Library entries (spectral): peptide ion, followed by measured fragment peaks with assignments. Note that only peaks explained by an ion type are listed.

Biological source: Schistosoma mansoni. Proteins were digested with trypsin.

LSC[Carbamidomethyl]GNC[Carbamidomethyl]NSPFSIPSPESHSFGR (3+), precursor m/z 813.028
	173.128 | 2.40 [a2]
	175.119 | 3.37 [y1]
	185.092 | 3.30 [int. SP]
	199.109 | 1.51 [int. PE-CO]
	201.124 | 1.71 [b2]
	217.134 | 2.83 [int. PF-CO]
	227.103 | 2.24 [int. PE]
	232.140 | 1.22 [y2]
	245.129 | 2.62 [int. PF]
	314.150 | 10.07 [int. SPF-H2O]
	332.102 | 2.24 [int. C[Carbamidomethyl]GN]
	332.161 | 4.01 [int. SPF]
	343.142 | 1.37 [b3-H2O]
	362.113 | 1.03 [int. C[Carbamidomethyl]NS]
	401.183 | 1.32 [y7-H2O^2]
	466.241 | 3.78 [y4]
	532.220 | 1.01 [b5]
	603.301 | 3.55 [y5]
	690.331 | 11.24 [y6]
	876.305 | 4.62 [b8-NH3]
	893.321 | 5.27 [b8]
	916.428 | 32.06 [y8]
	1003.459 | 11.54 [y9]
	1082.502 | 3.47 [y10-H2O]
	1083.492 | 4.33 [y10-NH3]
	1100.512 | 100.00 [y10]
	1207.462 | 3.15 [b11-NH3]
	1300.625 | 3.83 [y12]
P(correct): 99%

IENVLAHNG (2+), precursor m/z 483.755
	72.082 | 24.15 [imm(V)]
	84.045 | 5.98 [imm(E-H2O)]
	86.097 | 100.00 [imm(L/I)]
	87.056 | 3.01 [imm(N)]
	102.056 | 5.56 [imm(E)]
	110.072 | 13.95 [imm(H)]
	185.165 | 7.62 [int. VL-CO]
	186.124 | 4.13 [int. NV-CO]
	190.083 | 1.18 [y2]
	209.103 | 6.29 [int. AH]
	213.160 | 2.16 [int. VL]
	214.119 | 3.27 [int. NV]
	215.139 | 18.88 [a2]
	243.134 | 9.92 [b2]
	252.109 | 3.85 [int. HN]
	310.115 | 1.54 [y3-NH3]
	322.188 | 2.71 [int. LAH]
	327.142 | 13.39 [y3]
	327.204 | 1.68 [int. NVL]
	343.162 | 1.60 [int. ENV]
	357.177 | 4.20 [b3]
	381.151 | 1.10 [y4-NH3]
	398.179 | 6.67 [y4]
	436.230 | 1.06 [int. LAHN]
	511.263 | 6.67 [y5]
	707.352 | 1.81 [y7-NH3]
	724.375 | 5.40 [y7]
P(correct): 99%

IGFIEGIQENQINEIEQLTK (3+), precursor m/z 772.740
	171.112 | 7.78 [b2]
	248.161 | 19.98 [y2]
	299.170 | 4.54 [int. GIQ]
	318.181 | 36.52 [b3]
	354.142 | 6.85 [int. QEN-H2O]
	357.175 | 7.81 [int. INE]
	361.246 | 9.01 [y3]
	371.191 | 9.59 [int. IQE]
	372.151 | 9.61 [int. QEN]
	471.294 | 6.12 [y4-H2O]
	489.304 | 7.79 [y4]
	600.333 | 8.26 [y5-H2O]
	617.328 | 12.28 [b6]
	618.345 | 43.65 [y5]
	731.426 | 15.11 [y6]
	860.472 | 10.78 [y7]
	974.516 | 100.00 [y8]
	1087.598 | 16.72 [y9]
P(correct): 99%

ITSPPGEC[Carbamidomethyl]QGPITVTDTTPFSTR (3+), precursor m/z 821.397
	173.128 | 9.66 [int. TV-CO]
	175.119 | 5.84 [y1]
	183.149 | 12.56 [int. PI-CO]
	185.092 | 6.20 [int. SP]
	187.144 | 3.66 [a2]
	197.128 | 7.79 [b2-H2O]
	201.123 | 9.28 [int. TV]
	211.144 | 6.87 [int. PI]
	215.139 | 3.24 [b2]
	217.082 | 3.22 [int. TD]
	276.167 | 1.73 [y2]
	284.160 | 12.68 [b3-H2O]
	294.182 | 8.64 [int. PIT-H2O]
	300.120 | 2.61 [int. TDT-H2O]
	302.171 | 2.29 [b3]
	304.163 | 1.82 [y5^2]
	312.192 | 2.02 [int. PIT]
	318.129 | 1.74 [int. TDT]
	381.177 | 6.44 [int. PPGE]
	381.213 | 1.92 [b4-H2O]
	411.259 | 2.14 [int. PITV]
	496.276 | 1.67 [b5]
	541.210 | 1.72 [int. PPGEC[Carbamidomethyl]]
	590.294 | 4.71 [y5-NH3]
	607.320 | 67.04 [y5]
	629.239 | 3.67 [int. PGEC[Carbamidomethyl]QG]
	669.268 | 5.78 [int. PPGEC[Carbamidomethyl]Q]
	682.340 | 7.37 [b7]
	708.367 | 17.05 [y6]
	809.415 | 56.40 [y7]
	924.440 | 51.17 [y8]
	952.411 | 1.84 [b9-H2O]
	1007.472 | 7.07 [y9-H2O]
	1009.446 | 5.86 [b10-H2O]
	1025.488 | 100.00 [y9]
	1107.531 | 2.20 [y10-NH3]
	1124.560 | 24.06 [y10]
	1225.604 | 38.70 [y11]
	1320.631 | 4.22 [b13-H2O]
	1338.684 | 2.09 [y12]
P(correct): 99%